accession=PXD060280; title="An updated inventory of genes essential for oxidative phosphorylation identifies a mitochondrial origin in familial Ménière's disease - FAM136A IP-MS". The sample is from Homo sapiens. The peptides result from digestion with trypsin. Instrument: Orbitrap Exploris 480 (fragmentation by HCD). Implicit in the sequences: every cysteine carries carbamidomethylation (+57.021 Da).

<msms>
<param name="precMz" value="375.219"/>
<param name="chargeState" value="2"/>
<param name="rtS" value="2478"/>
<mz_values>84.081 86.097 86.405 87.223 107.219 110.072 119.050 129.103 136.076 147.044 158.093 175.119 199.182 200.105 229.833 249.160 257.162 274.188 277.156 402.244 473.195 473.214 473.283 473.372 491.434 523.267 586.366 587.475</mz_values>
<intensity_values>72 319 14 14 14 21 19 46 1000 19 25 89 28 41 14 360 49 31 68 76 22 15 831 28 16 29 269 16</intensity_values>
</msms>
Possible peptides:
- LYAIGGR (confidence 0.10)
- IYALGGR (confidence 0.10)
- LYALGGR (confidence 0.10)
- anything else (confidence 0.70)
Mass alone cannot separate the I and L versions.
Assigned peaks (top candidate): {"imm(L/I)": 86.097, "imm(Y)": 136.076, "y1-NH3": 158.093, "y1": 175.119, "a2": 249.160, "b2": 277.156, "y4": 402.244, "y5": 473.283}